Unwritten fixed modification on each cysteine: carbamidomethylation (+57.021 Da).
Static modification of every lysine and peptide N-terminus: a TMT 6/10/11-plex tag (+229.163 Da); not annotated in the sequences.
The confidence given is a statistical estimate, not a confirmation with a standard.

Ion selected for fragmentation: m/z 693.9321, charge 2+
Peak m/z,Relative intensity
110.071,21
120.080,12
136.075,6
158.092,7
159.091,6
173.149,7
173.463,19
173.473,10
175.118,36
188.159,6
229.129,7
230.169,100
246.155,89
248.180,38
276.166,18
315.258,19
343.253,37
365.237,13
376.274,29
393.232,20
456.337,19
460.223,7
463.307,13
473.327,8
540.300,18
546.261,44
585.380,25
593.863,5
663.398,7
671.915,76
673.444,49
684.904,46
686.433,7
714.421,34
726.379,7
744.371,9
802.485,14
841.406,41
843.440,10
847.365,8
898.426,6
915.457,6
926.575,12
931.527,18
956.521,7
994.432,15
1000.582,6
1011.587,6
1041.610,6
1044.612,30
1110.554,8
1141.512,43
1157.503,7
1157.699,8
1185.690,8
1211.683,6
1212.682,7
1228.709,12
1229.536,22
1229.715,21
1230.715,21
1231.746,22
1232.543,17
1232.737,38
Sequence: ILEQ[+0.9840]PLSK
Assignment confidence: 99%
Monoisotopic mass: 1385.8536 Da | Cleavages seen: 6 of 7 | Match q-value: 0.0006 | From protein: Putative curved DNA-binding protein (CTHT_0023380, G0S4S7) | Location: 376-383 | Species: Chaetomium thermophilum
Fragment matches: {"intact tag": 230.169, "a1": 315.258, "b1": 343.253, "y1": 376.274, "y5-NH3++": 393.232, "b2": 456.337, "y2": 463.307, "b3": 585.380, "y4": 673.444, "b4": 714.421, "y5": 802.485, "y6": 931.527, "b7": 1011.587, "y7": 1044.612}

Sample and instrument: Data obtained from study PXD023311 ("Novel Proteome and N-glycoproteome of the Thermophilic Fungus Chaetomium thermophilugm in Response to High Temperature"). This one is from Thermochaetoides thermophila. The sample: strain: CGMCC 3.17990; material: mycelium; medium: CCM medium; time: 3 days growth; temperature: 30, 50 and 55 °C mixed in one TMT set; fraction: 17. The protein sample was treated with trypsin for digestion. Spectra were recorded on Q Exactive Plus using HCD fragmentation.